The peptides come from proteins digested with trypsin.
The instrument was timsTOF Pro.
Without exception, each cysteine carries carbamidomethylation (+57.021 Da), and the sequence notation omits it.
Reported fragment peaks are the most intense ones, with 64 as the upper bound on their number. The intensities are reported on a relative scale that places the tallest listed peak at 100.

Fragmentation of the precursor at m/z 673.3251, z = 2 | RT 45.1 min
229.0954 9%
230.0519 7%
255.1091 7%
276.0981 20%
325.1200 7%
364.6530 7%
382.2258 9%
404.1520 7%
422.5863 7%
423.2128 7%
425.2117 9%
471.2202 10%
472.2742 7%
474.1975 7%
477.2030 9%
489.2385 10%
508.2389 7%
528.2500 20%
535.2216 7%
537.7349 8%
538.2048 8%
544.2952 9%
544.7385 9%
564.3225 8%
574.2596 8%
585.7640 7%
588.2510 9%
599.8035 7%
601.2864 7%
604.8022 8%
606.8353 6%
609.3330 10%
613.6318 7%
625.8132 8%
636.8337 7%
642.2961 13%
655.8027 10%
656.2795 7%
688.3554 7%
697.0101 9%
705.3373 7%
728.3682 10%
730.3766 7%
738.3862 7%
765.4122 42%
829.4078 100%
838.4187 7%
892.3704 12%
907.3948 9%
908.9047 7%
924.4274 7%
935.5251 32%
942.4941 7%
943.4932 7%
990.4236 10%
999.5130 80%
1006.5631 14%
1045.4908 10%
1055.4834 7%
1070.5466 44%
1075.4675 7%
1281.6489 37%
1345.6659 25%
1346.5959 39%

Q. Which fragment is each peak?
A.
  528.2500 y4+
  728.3682 y6+
  829.4078 y7+
  942.4941 y8+
  999.5130 y9+
  1070.5466 y10+
  599.8035 y11++
  276.0981 b2+
  404.1520 b4+
  705.3373 b7+
  765.4122 y7-CH4SO+
  943.4932 y8+ iso1

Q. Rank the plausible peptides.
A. M[Oxidation]QAGITSIM[Oxidation]SFK (near certain, 99%)